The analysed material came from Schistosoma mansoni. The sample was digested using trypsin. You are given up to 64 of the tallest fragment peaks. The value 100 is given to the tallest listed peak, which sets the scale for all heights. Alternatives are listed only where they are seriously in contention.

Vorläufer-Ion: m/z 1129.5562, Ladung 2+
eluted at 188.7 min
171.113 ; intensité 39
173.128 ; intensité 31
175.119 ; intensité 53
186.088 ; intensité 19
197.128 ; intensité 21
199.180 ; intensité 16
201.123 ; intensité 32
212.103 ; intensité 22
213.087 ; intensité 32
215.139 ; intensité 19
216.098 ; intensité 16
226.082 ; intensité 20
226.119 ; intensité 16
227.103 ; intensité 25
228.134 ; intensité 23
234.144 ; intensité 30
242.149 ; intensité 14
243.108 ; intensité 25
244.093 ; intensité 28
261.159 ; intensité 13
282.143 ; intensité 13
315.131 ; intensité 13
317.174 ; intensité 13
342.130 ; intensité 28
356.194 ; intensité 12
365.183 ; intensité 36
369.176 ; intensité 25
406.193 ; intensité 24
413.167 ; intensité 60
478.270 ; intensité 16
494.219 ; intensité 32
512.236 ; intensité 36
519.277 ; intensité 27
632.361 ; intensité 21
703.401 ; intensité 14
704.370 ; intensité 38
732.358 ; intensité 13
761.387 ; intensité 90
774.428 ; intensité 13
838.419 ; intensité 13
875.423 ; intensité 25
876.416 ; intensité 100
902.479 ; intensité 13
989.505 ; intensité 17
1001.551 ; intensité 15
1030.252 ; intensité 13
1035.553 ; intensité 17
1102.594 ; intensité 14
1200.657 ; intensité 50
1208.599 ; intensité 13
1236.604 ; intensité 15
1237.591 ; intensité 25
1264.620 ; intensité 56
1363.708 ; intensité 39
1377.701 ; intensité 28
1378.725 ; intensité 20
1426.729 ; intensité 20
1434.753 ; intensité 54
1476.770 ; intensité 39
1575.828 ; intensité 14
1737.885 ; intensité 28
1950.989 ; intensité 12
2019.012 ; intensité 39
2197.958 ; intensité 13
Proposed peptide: AVANESGSFFFLINGPEIMSK 90%
Modifications: none
Calculated mass: 2257.1089 Da
Share of listed intensity explained: 21%
Backbone bonds with an ion: 9 of 20
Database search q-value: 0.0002
Source protein: vesicle-fusing ATPase (G4M0P7)
Order taken from the database: A1-V2, E5-I13, P16-E17, S20-K21
Interpreted peaks:
171.113 ; intensité 39 "b(2)"
173.128 ; intensité 31 "?"
175.119 ; intensité 53 "?"
186.088 ; intensité 19 "?"
197.128 ; intensité 21 "?"
199.180 ; intensité 16 "?"
201.123 ; intensité 32 "?"
212.103 ; intensité 22 "?"
213.087 ; intensité 32 "?"
215.139 ; intensité 19 "?"
216.098 ; intensité 16 "?"
226.082 ; intensité 20 "?"
226.119 ; intensité 16 "?"
227.103 ; intensité 25 "?"
228.134 ; intensité 23 "?"
234.144 ; intensité 30 "y(2)"
242.149 ; intensité 14 "b(3)"
243.108 ; intensité 25 "?"
244.093 ; intensité 28 "?"
261.159 ; intensité 13 "?"
282.143 ; intensité 13 "?"
315.131 ; intensité 13 "internal ANE"
317.174 ; intensité 13 "?"
342.130 ; intensité 28 "?"
356.194 ; intensité 12 "b(4)"
365.183 ; intensité 36 "y(3)"
369.176 ; intensité 25 "?"
406.193 ; intensité 24 "?"
413.167 ; intensité 60 "?"
478.270 ; intensité 16 "y(4)"
494.219 ; intensité 32 "?"
512.236 ; intensité 36 "?"
519.277 ; intensité 27 "?"
632.361 ; intensité 21 "?"
703.401 ; intensité 14 "?"
704.370 ; intensité 38 "y(6)"
732.358 ; intensité 13 "?"
761.387 ; intensité 90 "y(7)"
774.428 ; intensité 13 "?"
838.419 ; intensité 13 "?"
875.423 ; intensité 25 "y(8)"
876.416 ; intensité 100 "?"
902.479 ; intensité 13 "?"
989.505 ; intensité 17 "?"
1001.551 ; intensité 15 "?"
1030.252 ; intensité 13 "?"
1035.553 ; intensité 17 "?"
1102.594 ; intensité 14 "?"
1200.657 ; intensité 50 "?"
1208.599 ; intensité 13 "?"
1236.604 ; intensité 15 "?"
1237.591 ; intensité 25 "?"
1264.620 ; intensité 56 "?"
1363.708 ; intensité 39 "?"
1377.701 ; intensité 28 "y(12)-H2O"
1378.725 ; intensité 20 "y(12)-NH3"
1426.729 ; intensité 20 "?"
1434.753 ; intensité 54 "?"
1476.770 ; intensité 39 "?"
1575.828 ; intensité 14 "?"
1737.885 ; intensité 28 "?"
1950.989 ; intensité 12 "?"
2019.012 ; intensité 39 "?"
2197.958 ; intensité 13 "?"